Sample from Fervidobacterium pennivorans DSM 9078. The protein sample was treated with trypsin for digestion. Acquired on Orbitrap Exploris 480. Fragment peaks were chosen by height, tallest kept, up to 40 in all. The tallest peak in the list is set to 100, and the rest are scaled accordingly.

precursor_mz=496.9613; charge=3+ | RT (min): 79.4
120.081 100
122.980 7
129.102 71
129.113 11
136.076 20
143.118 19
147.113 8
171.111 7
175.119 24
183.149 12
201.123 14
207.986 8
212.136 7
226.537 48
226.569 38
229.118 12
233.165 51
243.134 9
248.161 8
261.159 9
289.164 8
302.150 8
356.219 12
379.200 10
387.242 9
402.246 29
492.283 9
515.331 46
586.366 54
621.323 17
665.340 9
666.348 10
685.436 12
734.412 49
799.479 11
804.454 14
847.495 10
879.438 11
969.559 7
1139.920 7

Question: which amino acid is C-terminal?
Arginine (R)

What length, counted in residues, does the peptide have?
It has 13 residues.

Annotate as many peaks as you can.
* 175.12 = y1
* 289.16 = y2
* 402.25 = y3
* 515.33 = y4
* 586.37 = y5
* 685.44 = y6
* 799.48 = y7
* 302.15 = int PFG
* 120.08 = immonium F
* 129.11 = immonium R

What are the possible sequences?
FKPFGINVALLNR (near certain, 99%)

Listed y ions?
y1, y2, y3, y4, y5, y6 and y7.

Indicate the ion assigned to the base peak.
At m/z 120.081: immonium F, corresponding to the immonium ion of phenylalanine.

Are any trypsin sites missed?
Count: 0.

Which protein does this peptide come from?
Transcription-repair-coupling factor (mfd, H9UEY5), residues 483 to 495.